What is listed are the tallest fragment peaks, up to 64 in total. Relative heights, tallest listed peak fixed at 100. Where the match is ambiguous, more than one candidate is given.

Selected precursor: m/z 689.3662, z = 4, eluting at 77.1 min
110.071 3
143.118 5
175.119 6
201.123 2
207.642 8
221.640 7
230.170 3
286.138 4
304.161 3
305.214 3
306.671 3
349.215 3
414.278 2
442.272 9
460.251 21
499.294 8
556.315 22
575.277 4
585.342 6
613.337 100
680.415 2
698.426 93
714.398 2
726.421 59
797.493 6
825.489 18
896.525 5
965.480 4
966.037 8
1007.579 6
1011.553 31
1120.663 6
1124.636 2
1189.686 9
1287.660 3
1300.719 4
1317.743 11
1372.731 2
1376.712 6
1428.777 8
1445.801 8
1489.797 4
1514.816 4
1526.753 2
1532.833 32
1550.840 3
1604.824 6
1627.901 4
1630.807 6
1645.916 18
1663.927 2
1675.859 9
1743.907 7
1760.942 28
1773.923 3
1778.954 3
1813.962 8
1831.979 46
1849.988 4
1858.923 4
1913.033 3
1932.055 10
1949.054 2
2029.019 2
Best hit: (+304.21)-HGGGIVADLSQQS(+79.97)LK(+304.21)DGVER (prob. 99%)
Calculated mass: 2753.4359 Da
Error: -0.1 ppm
Intensity explained: 83%
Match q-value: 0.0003
Measured neutral mass: 2753.436 Da
Residues the ladder does not order: S10-Q12, G17-V18
Ion assignments:
- 110.071: imm. H
- 175.119: y1+
- 201.123: internal LS
- 221.640: b1++
- 286.138: internal VAD
- 304.161: y2+
- 305.214: cleaved tag
- 414.278: a1+
- 442.272: b1+
- 460.251: y4+
- 499.294: b2+
- 556.315: b3+
- 575.277: y5+
- 585.342: a4+
- 613.337: b4+
- 698.426: a5+
- 726.421: b5+
- 797.493: a6+
- 825.489: b6+
- 896.525: b7+
- 965.480: y14++
- 1007.579: y6+
- 1011.553: b8+
- 1120.663: y7+
- 1124.636: b9+
- 1189.686: y8-H3PO4+
- 1287.660: y8+
- 1317.743: y9-H3PO4+
- 1445.801: y10-H3PO4+
- 1526.753: y10-NH3+
- 1532.833: y11-H3PO4+
- 1630.807: y11+
- 1645.916: y12-H3PO4+
- 1743.907: y12+
- 1760.942: y13-H3PO4+
- 1831.979: y14-H3PO4+
- 1858.923: y13+
- 2029.019: y15+

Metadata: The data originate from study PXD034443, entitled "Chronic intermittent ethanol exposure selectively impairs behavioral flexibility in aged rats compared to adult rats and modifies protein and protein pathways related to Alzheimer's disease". The sample was obtained from Rattus norvegicus. The sample: material: hippocampus; time: young adult (8 weeks old at start); extract: phosphopeptide enrichment; tmt mix: ethanol gavage and water gavage rats; fraction: 3. The protein sample was treated with trypsin for digestion. The spectra were recorded on Q Exactive HF.